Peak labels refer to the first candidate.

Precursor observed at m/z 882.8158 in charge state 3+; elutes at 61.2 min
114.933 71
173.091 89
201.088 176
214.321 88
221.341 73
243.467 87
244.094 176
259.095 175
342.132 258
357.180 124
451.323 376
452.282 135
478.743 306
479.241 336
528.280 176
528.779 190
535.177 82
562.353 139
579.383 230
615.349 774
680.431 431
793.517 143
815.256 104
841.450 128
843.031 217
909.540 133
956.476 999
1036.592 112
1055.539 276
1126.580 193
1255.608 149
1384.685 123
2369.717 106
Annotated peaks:
mz,ion
173.091,int AE-CO
201.088,int AE
244.094,int QD
259.095,int EE
342.132,int PED
357.180,int IQD
451.323,y1
452.282,b1
562.353,y2-NH3
579.383,y2
615.349,b2
680.431,y3
793.517,y4
841.450,b4
956.476,b5
1036.592,y6
1055.539,b6
1126.580,b7
1255.608,b8
1384.685,b9
Candidate: (tmtpro)-FYPEDVAEELIQDITQK(tmtpro) [99%]
PTMs: a TMTpro tag on the N-terminus and a TMTpro tag on K17
Precursor error: +6.4 ppm
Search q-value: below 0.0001
Protein: Ezrin (Ezr, P26040)
Taxon: Mus musculus

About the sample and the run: The sample originates from Mus musculus. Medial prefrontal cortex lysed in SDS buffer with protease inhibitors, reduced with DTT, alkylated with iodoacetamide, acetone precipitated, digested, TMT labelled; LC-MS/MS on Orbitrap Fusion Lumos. Conditions of this sample: material: medial prefrontal cortex. The digest was prepared with trypsin. Instrument of acquisition: Orbitrap Fusion Lumos.